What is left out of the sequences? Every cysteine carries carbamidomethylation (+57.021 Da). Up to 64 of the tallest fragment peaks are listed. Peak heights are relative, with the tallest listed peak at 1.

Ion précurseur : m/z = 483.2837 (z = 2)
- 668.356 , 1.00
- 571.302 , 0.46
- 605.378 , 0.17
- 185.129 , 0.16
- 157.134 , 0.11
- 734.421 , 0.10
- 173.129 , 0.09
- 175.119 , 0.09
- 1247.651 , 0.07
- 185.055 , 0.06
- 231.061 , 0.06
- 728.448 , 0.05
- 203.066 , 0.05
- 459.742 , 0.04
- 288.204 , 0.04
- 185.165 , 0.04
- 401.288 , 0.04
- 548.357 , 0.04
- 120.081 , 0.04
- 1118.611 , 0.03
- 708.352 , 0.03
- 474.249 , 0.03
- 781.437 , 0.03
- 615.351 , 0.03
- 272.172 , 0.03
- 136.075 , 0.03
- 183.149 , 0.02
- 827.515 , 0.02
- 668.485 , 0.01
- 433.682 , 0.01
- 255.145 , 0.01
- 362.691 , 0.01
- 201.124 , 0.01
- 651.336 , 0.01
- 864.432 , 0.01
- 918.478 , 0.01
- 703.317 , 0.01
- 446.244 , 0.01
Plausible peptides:
  ALLPPAMPR (99%)
Mods: none
Monoisotopic mass: 964.5528 Da
Mass error: +0.0 ppm
Backbone bonds with an ion: 6 of 8
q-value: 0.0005
Source protein: Uncharacterized protein LOC113493393 (LOC113493393, A0A7E5VFT7)
Organism: Trichoplusia ni
Residues whose order the peaks leave open: A1-L2, A6-M7
What each peak is:
- 668.356 , 1.00 (y6)
- 571.302 , 0.46 (y5)
- 605.378 , 0.17 (unknown)
- 185.129 , 0.16 (b2)
- 157.134 , 0.11 (a2)
- 734.421 , 0.10 (unknown)
- 173.129 , 0.09 (unknown)
- 175.119 , 0.09 (y1)
- 1247.651 , 0.07 (unknown)
- 185.055 , 0.06 (unknown)
- 231.061 , 0.06 (unknown)
- 728.448 , 0.05 (unknown)
- 203.066 , 0.05 (unknown)
- 459.742 , 0.04 (unknown)
- 288.204 , 0.04 (unknown)
- 185.165 , 0.04 (unknown)
- 401.288 , 0.04 (unknown)
- 548.357 , 0.04 (unknown)
- 120.081 , 0.04 (unknown)
- 1118.611 , 0.03 (unknown)
- 708.352 , 0.03 (unknown)
- 474.249 , 0.03 (y4)
- 781.437 , 0.03 (y7)
- 615.351 , 0.03 (unknown)
- 272.172 , 0.03 (y2)
- 136.075 , 0.03 (unknown)
- 183.149 , 0.02 (unknown)
- 827.515 , 0.02 (unknown)
- 668.485 , 0.01 (unknown)
- 433.682 , 0.01 (unknown)
- 255.145 , 0.01 (y2-NH3)
- 362.691 , 0.01 (unknown)
- 201.124 , 0.01 (unknown)
- 651.336 , 0.01 (unknown)
- 864.432 , 0.01 (unknown)
- 918.478 , 0.01 (unknown)
- 703.317 , 0.01 (unknown)
- 446.244 , 0.01 (unknown)

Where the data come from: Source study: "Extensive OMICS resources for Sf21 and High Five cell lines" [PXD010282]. Organisms in this study: Spodoptera frugiperda and Trichoplusia ni. Experimental condition: strain: High Five; material: cells; extract: tryptic peptides, high pH reversed-phase prefractionated; method: MaxQuant Andromeda peak list, HCD FTMS. Peptides were produced with trypsin as the protease. Fragment m/z values are singly charged equivalents where a charge could be assigned, and as recorded otherwise.